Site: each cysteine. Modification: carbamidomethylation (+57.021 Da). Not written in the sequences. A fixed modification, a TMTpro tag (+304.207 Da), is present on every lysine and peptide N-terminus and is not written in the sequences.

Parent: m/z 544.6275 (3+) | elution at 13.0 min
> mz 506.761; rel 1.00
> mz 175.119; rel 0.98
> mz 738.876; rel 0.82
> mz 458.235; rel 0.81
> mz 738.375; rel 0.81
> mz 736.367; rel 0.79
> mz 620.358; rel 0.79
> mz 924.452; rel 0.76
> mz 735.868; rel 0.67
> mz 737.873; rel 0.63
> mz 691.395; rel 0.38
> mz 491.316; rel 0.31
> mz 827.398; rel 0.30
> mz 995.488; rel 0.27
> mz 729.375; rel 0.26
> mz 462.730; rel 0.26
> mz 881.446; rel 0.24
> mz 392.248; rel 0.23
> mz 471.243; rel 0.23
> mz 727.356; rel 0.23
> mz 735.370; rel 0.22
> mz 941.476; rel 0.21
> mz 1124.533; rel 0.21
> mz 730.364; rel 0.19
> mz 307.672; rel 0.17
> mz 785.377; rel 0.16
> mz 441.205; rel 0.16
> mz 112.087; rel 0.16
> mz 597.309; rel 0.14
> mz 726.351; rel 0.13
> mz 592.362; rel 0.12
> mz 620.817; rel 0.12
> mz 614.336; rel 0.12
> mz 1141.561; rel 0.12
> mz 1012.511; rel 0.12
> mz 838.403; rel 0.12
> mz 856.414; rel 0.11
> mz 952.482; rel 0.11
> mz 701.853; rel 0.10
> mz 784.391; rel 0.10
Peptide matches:
1) SVEAPTERPGER (near certain, 99%)
Theoretical neutral mass: 1630.8599 Da
Mass error: +0.4 ppm
Share of listed intensity explained: 61%
Backbone bonds with an ion: 7 of 11
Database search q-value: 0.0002
Protein match: Gem-associated protein 8 (GEMIN8, Q9NWZ8)
Position in protein: 185-196
Precursor neutral mass: 1630.861 Da
Order taken from the database: P5-E7, P9-E11
Peak labels: 112.087 imm R-NH3, 175.119 y1, 307.672 y5++, 392.248 b1, 441.205 y4-NH3, 458.235 y4, 462.730 y8-NH3++, 471.243 y8++, 491.316 b2, 506.761 y9++, 592.362 a3, 597.309 y5-NH3, 614.336 y5, 620.358 b3, 620.817 y11++, 691.395 b4, 726.351 y6-NH3, 729.375 b11++, 827.398 y7-NH3, 924.452 y8-NH3, 941.476 y8, 995.488 y9-NH3, 1012.511 y9, 1124.533 y10-NH3, 1141.561 y10

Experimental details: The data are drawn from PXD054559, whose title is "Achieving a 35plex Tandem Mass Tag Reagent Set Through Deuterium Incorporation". organism=Homo sapiens. The sample: material: cells. Digestion protease: trypsin. Fragmented by HCD.